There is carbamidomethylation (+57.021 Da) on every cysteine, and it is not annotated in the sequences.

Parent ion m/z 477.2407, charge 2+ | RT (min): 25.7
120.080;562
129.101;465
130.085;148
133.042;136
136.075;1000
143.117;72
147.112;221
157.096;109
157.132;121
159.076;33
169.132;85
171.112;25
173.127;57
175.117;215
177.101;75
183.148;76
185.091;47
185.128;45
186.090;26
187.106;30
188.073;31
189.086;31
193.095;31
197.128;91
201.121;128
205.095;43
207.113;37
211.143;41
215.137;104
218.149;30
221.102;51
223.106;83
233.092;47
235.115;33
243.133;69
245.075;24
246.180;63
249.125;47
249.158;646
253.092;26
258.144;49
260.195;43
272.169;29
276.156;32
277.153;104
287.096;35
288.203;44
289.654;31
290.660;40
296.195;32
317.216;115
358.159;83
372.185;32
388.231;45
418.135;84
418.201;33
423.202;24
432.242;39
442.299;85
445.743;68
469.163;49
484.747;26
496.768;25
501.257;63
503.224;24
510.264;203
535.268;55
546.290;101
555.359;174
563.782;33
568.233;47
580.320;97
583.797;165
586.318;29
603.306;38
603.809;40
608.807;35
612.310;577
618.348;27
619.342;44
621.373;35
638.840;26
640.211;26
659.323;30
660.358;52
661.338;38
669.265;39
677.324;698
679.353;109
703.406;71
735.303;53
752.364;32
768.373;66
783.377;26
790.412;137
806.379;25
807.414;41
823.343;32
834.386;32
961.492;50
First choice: YIMNDGIK - almost certain
Modified residues: none | Theoretical neutral mass: 952.4688 Da | Error: -2.0 ppm | Backbone bonds with an ion: 7 of 7 | Source protein: Probable glutamine--tRNA ligase (qars-1, O62431) | Protein positions: 72-79 | Organism: Caenorhabditis elegans | Neutral mass: 952.467 Da
Ions assigned: [(129.101, "y1-18"), (130.085, "y1-17"), (136.075, "Imm-Y"), (147.112, "y1"), (249.158, "a2"), (260.195, "y2"), (277.153, "b2"), (287.096, "int(NDG)"), (317.216, "y3"), (418.135, "int(MNDG)"), (432.242, "y4"), (546.290, "y5"), (677.324, "y6"), (790.412, "y7")]

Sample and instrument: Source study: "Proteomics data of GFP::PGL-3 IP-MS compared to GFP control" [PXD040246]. Organism of origin: Caenorhabditis elegans. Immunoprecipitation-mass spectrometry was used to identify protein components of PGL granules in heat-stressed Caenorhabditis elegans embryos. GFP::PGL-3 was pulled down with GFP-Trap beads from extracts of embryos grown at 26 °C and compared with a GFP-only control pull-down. The sample: material: embryos; treatment: heat stress (26 °C); extract: GFP-Trap immunoprecipitation. The proteins had been digested by trypsin. Instrument = Orbitrap Exploris 480; fragmentation = HCD.